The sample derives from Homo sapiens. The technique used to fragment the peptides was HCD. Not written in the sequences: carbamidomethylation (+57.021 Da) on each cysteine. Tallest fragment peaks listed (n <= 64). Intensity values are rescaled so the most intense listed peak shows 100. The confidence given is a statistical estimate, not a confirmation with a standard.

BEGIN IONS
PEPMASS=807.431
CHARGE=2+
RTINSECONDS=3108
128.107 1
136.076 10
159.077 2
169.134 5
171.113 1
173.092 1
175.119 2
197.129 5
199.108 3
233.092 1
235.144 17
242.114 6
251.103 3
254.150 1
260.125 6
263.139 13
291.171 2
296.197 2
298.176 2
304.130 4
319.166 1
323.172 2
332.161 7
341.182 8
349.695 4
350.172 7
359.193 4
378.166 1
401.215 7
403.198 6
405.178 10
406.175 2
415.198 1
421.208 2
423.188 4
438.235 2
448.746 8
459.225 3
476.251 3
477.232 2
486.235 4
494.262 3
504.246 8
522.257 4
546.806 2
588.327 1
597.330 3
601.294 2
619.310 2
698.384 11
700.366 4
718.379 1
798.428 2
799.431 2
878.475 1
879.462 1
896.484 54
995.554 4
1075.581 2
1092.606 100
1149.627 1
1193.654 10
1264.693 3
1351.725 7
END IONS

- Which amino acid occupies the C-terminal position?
  R = arginine.

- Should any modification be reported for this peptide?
  No, none.

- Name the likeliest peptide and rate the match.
  VYSATPVPTPSLPER (confidence 99%)

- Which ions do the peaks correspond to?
  y1 at 175.119, y3 at 401.215, y6 at 698.384, y7 at 799.431, y8 at 896.484, y8++ at 448.746, y9 at 995.554, y10 at 1092.606, y10++ at 546.806, y11 at 1193.654, y11++ at 597.330, y12 at 1264.693, y13 at 1351.725, b2 at 263.139, b3 at 350.172, b4 at 421.208, b5 at 522.257, b6 at 619.310, b7 at 718.379, y8-H2O at 878.475, y8-NH3 at 879.462, y10-NH3 at 1075.581, y11-H2O++ at 588.327, b3-H2O at 332.161, b4-H2O at 403.198, b5-H2O at 504.246, b6-H2O at 601.294, b7-H2O at 700.366, a2 at 235.144, a5 at 494.262, p-H2O++ at 798.428, SA internal at 159.077, PV-CO internal at 169.134, TP-CO internal at 171.113, AT internal at 173.092, PV internal at 197.129, TP internal at 199.108, YS-H2O internal at 233.092, SAT-H2O internal at 242.114, YS internal at 251.103, SAT internal at 260.125, TPV internal at 298.176, YSAT internal at 423.188, Y immonium at 136.076

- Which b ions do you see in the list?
  b2, b3, b4, b5, b6 and b7.